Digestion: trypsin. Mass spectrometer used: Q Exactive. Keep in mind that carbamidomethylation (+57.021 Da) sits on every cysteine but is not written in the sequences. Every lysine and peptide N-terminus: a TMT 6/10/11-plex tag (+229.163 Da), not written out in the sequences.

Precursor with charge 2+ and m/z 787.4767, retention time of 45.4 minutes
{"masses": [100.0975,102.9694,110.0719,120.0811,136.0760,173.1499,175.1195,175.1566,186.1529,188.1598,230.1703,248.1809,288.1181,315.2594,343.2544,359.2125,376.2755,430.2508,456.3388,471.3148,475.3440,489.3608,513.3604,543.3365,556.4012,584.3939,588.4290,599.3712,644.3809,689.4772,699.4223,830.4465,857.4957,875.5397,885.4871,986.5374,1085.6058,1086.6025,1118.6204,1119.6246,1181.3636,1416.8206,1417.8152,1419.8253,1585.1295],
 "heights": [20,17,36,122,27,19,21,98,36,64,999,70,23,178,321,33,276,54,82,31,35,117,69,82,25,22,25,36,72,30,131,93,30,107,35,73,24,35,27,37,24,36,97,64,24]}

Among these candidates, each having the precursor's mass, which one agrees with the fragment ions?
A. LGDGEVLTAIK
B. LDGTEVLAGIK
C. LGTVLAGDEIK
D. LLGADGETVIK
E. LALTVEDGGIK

D, which is LLGADGETVIK. Counting the matched b and y ions gives 4 for A, 4 for B, 4 for C, 14 for D and 4 for E.

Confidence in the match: 0.99
Peak identities: 230.1703 -> cleaved tag, 343.2544 -> b(1), 376.2755 -> y(1), 315.2594 -> a(1), 699.4223 -> b(5), 489.3608 -> y(2), 875.5397 -> y(6), 456.3388 -> b(2), 986.5374 -> b(8), 513.3604 -> b(3), 1119.6246 -> y(9) iso1, 885.4871 -> b(7), 857.4957 -> a(7), 689.4772 -> y(4), 1118.6204 -> y(9), 588.4290 -> y(3), 556.4012 -> a(4), 1085.6058 -> b(9), 288.1181 -> int(GET), 584.3939 -> b(4)